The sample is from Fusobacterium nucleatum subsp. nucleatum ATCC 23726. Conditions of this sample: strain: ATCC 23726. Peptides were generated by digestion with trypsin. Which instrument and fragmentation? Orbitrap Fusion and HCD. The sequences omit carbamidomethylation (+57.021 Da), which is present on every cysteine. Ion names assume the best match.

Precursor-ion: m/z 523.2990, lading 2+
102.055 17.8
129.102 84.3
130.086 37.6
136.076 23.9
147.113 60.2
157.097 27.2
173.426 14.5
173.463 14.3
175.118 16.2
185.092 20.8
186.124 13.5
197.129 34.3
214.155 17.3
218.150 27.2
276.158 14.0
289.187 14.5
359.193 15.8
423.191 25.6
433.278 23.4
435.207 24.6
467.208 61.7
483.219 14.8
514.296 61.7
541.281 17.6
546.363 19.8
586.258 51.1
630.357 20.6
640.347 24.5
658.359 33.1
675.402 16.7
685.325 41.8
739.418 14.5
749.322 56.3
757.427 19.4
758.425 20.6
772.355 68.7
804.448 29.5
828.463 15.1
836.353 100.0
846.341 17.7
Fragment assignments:
mz,ion
147.113,y1
433.278,y4
546.363,y5
675.402,y6
804.448,y7
129.102,y1-H2O
130.086,y1-NH3
214.155,a2
514.296,p-H2O^2
102.055,immonium E
Putative peptide: QLEELTGKK
ID confidence: 0.99
PTMs: none | Molecular formula: C45H80N12O16 | Monoisotopic mass: 1044.5815 Da | Error: +1.8 ppm | Share of listed intensity explained: 30% | Cleavages seen: 5 of 8 | Protein: R-phenyllactate dehydratase, medium subunit (fldB, D5RC20) | Protein's organism: Fusobacterium nucleatum | Neutral mass: 1044.583 Da | Order not fixed by the main ion series: Q1-L2, T6-K8
Likely interfering peptide: GGPSYYM[+15.9949]EK/2 at m/z 524.23, with y2 276.158, y3 423.191, y4 586.258, y5 749.322, y6 836.353